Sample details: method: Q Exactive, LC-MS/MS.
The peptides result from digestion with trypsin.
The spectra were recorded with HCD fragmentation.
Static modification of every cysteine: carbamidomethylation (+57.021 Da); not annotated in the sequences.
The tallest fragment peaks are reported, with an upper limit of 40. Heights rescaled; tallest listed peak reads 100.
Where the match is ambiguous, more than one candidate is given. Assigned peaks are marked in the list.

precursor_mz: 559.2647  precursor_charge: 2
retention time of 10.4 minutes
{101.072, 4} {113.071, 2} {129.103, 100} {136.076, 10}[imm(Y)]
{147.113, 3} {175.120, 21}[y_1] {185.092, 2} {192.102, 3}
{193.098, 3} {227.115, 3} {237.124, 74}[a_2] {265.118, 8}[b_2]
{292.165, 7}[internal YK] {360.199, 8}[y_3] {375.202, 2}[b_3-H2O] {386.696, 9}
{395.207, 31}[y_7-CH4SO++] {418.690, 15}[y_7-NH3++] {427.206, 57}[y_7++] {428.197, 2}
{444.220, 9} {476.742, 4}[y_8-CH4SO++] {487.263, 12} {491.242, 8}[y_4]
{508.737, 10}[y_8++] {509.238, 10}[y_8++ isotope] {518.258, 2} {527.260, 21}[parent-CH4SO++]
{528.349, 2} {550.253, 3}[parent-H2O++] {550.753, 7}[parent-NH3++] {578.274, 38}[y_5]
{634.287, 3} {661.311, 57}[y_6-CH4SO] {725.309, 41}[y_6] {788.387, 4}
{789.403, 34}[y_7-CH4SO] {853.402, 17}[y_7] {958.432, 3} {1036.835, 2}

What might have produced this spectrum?
TYKM[Oxidation]SMANR
Posterior probability: 99%

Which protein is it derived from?
Carbamoyl-phosphate synthase [ammonia], mitochondrial (CPS1, P31327), residues 308 to 316.

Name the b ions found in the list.
b2.